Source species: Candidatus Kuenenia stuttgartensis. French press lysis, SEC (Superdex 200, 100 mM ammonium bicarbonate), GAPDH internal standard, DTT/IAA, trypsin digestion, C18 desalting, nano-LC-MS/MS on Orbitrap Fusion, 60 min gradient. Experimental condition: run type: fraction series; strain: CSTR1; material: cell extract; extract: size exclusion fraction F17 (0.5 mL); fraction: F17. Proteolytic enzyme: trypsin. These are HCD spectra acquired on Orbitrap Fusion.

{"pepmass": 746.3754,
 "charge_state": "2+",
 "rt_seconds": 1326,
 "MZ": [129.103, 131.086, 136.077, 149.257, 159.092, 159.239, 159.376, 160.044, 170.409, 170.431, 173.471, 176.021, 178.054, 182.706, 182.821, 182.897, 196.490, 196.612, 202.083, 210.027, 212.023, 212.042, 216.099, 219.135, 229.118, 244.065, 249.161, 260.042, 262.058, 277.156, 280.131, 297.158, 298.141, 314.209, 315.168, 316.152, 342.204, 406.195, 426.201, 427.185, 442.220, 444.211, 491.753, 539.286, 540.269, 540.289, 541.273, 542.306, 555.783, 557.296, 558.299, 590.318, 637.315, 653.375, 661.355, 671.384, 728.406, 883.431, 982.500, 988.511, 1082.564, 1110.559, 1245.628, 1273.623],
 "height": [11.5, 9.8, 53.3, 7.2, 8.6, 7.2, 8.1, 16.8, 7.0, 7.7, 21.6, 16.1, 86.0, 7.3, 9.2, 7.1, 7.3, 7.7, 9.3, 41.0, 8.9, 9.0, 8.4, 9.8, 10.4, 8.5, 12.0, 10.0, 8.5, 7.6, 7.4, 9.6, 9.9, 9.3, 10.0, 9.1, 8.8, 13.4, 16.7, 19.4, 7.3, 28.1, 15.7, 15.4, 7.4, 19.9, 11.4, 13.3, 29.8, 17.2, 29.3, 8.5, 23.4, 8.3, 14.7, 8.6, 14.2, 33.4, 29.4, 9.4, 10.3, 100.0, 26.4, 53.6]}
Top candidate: SANLRPEDVQYIS
Match confidence: moderate
Could also be: none found
Neutral mass: 1490.736 Da
Fragment ions:
b10+ 1110.559
b11+ 1273.623
imm(Y) 136.077
b8+ 883.431
b10++ 555.783
b9+ 982.500
a11+ 1245.628
b11++ 637.315
b9++ 491.753
b5+ 542.306
a10+ 1082.564
y2+ 219.135
b8++ 442.220